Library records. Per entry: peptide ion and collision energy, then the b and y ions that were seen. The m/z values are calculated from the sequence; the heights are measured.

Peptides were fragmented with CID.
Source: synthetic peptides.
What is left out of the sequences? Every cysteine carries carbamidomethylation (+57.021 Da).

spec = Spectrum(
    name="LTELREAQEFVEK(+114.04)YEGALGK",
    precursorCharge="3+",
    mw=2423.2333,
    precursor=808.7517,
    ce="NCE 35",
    mass_to_charge=np.array([307.187,317.218,344.182,369.195,371.708,388.255,407.227,445.277,457.266,471.256,490.264,535.777,554.785,574.320,604.320,609.312,613.367,658.846,677.854,723.367,737.383,742.409,813.446,841.923,844.436,906.444,925.968,941.505,979.521,984.495,990.489,1019.000,1041.037,1054.518,1070.548,1105.558,1108.563,1111.060,1139.571,1156.082,1207.632,1217.616,1316.684,1354.700,1445.727,1483.743,1687.865]),
    intensity=np.array([1,12,5,3,8,9,3,35,4,12,20,21,15,36,15,18,10,11,29,9,100,24,11,6,20,9,9,31,44,11,21,5,35,20,53,20,63,26,11,6,24,47,66,6,30,1,3]),
    assignment=["b5²⁺","y3","b3","y7²⁺","b6²⁺","y4","b7²⁺","y5","b4","b8²⁺","y8²⁺","b9²⁺","y9²⁺","y6","y10²⁺","b10²⁺","b5","b11²⁺","y11²⁺","b12²⁺","y7","b6","b7","y14²⁺","b13²⁺","y15²⁺","b14²⁺","b8","y8","y16²⁺","b15²⁺","b16²⁺","y17²⁺","b17²⁺","b9","y18²⁺","y9","b18²⁺","b19²⁺","y19²⁺","y10","b10","b11","y11","b12","y12","b13"]
)

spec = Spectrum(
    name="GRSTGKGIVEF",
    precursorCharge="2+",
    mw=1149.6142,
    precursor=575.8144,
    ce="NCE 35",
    mass_to_charge=np.array([166.086,214.130,230.119,294.167,295.129,301.162,322.677,375.213,379.219,394.197,402.210,425.737,428.754,459.231,469.253,493.275,507.281,547.304,564.303,587.326,644.347,692.398,749.419,757.432,850.467,856.500,937.499,985.543]),
    intensity=np.array([3,4,1,6,8,2,4,3,16,9,10,11,52,14,4,94,2,4,2,44,12,3,3,82,2,100,8,7]),
    assignment=["y1","b2","b5²⁺","b6²⁺","y2","b3","b7²⁺","y7²⁺","b8²⁺","y3","b4","y8²⁺","b9²⁺","b5","y9²⁺","b10²⁺","y4","y10²⁺","y5","b6","b7","y6","y7","b8","y8","b9","y9","b10"]
)

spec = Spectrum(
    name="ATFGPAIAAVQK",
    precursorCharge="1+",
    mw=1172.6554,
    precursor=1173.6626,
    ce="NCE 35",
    mass_to_charge=np.array([374.240,445.277,474.235,516.314,545.272,629.398,658.356,700.435,729.393,797.488,800.430,854.509,899.499,1001.578,1027.557,1102.625]),
    intensity=np.array([5,46,5,82,12,40,39,5,30,53,47,100,77,70,37,12]),
    assignment=["y3","y4","b5","y5","b6","y6","b7","y7","b8","y8","b9","y9","b10","y10","b11","y11"]
)

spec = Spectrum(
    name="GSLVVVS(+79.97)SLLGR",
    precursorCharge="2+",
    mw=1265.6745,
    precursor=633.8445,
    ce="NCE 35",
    mass_to_charge=np.array([232.140,258.145,345.224,356.673,357.213,406.207,455.742,456.282,458.309,505.276,545.341,555.350,561.818,605.334,712.339,722.348,809.380,811.407,910.476,922.465,1009.544,1035.549,1092.570]),
    intensity=np.array([89,8,44,2,24,2,3,25,12,13,17,27,9,100,38,2,2,37,38,11,9,69,3]),
    assignment=["y2","b3","y3","y6²⁺","b4","y7²⁺","y8²⁺","b5","y4","y9²⁺","y5","b6","y10²⁺","y11²⁺","y6","b7","b8","y7","y8","b9","y9","b10","b11"]
)

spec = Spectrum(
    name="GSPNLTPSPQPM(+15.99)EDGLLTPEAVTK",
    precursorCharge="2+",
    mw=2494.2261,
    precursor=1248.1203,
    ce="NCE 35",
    mass_to_charge=np.array([418.266,469.241,547.309,570.288,644.361,667.341,745.409,754.373,758.882,858.493,871.438,914.953,963.480,971.577,979.484,1014.004,1028.599,1070.546,1127.567,1143.626,1176.094,1219.610,1223.573,1272.668,1352.615,1419.704,1467.642,1516.756,1637.748,1644.815,1741.868,1750.832,1828.900,1851.879,1925.953]),
    intensity=np.array([3,3,2,11,53,2,30,5,5,14,22,1,95,3,12,40,39,7,1,20,87,2,2,3,4,1,17,56,5,1,40,19,7,33,100]),
    assignment=["y4","b5","y5","b6","y6","b7","y7","b8","y14²⁺","y8","y16²⁺","y17²⁺","y18²⁺","y9","b10","y19²⁺","y10","y20²⁺","y21²⁺","y11","y22²⁺","y23²⁺","b12","y12","b13","y13","b14","y14","b16","y15","y16","b17","y17","b18","y18"]
)